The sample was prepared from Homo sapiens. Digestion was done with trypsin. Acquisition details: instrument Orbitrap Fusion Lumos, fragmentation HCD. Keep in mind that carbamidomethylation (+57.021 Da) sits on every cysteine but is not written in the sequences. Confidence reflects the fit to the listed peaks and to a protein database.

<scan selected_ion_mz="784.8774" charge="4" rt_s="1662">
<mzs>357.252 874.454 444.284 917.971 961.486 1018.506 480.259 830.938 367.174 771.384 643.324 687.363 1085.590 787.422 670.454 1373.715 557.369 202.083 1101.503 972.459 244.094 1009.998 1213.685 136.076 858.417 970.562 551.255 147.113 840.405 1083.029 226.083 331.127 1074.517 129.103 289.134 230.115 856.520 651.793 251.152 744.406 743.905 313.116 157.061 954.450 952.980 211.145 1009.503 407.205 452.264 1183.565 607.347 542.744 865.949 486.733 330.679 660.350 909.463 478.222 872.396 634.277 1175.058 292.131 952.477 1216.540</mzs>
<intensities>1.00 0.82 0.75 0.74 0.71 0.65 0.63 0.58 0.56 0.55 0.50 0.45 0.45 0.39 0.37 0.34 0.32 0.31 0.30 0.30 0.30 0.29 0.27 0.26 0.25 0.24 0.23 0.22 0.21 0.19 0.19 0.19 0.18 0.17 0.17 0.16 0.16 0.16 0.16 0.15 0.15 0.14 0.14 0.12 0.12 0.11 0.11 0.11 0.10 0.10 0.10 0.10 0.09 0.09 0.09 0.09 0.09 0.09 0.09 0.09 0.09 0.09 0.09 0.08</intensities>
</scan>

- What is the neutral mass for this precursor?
  Mass (neutral) 3135.480 Da, computed as (m/z − 1.00728) × 4.

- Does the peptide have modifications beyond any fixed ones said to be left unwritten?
  No, nothing to report.

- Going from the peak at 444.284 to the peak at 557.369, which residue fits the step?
  Measured gap 113.085 versus residue mass 113.084: a match to leucine or isoleucine (L/I).

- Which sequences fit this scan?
  TQHLYQSNENSSSSSICKDNADLLSPLK (prob. 0.99)

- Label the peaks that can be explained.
  y1 147.113
y3 357.252
y4 444.284
y5 557.369
y6 670.454
y8 856.520
y9 970.562
y10 1085.590
y11 1213.685
y11(2+) 607.347
y12 1373.715
y12(2+) 687.363
y13(2+) 743.905
y14(2+) 787.422
y15(2+) 830.938
y16(2+) 874.454
y17(2+) 917.971
y18(2+) 961.486
y19(2+) 1018.506
y20(2+) 1083.029
y22(2+) 1183.565
b2 230.115
b3 367.174
b4 480.259
b5 643.324
b6 771.384
b7 858.417
b8 972.459
b8(2+) 486.733
b9 1101.503
b9(2+) 551.255
b11(2+) 651.793
y1-H2O 129.103
y16-NH3(2+) 865.949
y17-NH3(2+) 909.463
y18-H2O(2+) 952.477
y18-NH3(2+) 952.980
y19-H2O(2+) 1009.503
y19-NH3(2+) 1009.998
y20-NH3(2+) 1074.517
y22-NH3(2+) 1175.058
b7-H2O 840.405
b8-H2O 954.450
b8-NH3(2+) 478.222
b9-NH3(2+) 542.744
a4 452.264
int. SN 202.083
int. PL 211.145
int. NE-H2O 226.083
int. NE 244.094
int. HL 251.152
int. CK 289.134
int. YQ 292.131
int. SNE-H2O 313.116
int. SNE 331.127
Y immonium 136.076
y13(2+) iso1 744.406

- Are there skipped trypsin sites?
  1; cleavage was missed after K18.

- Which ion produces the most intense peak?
  mz=357.252; ion=y3; description=the last 3 residues (PLK), charge 1+

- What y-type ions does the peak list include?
  y1, y3, y4, y5, y6, y8, y9, y10, y11, y12, y13, y14, y15, y16, y17, y18, y19, y20 and y22.

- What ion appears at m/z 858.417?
  mz=858.417; ion=b7; description=the first 7 residues (TQHLYQS), charge 1+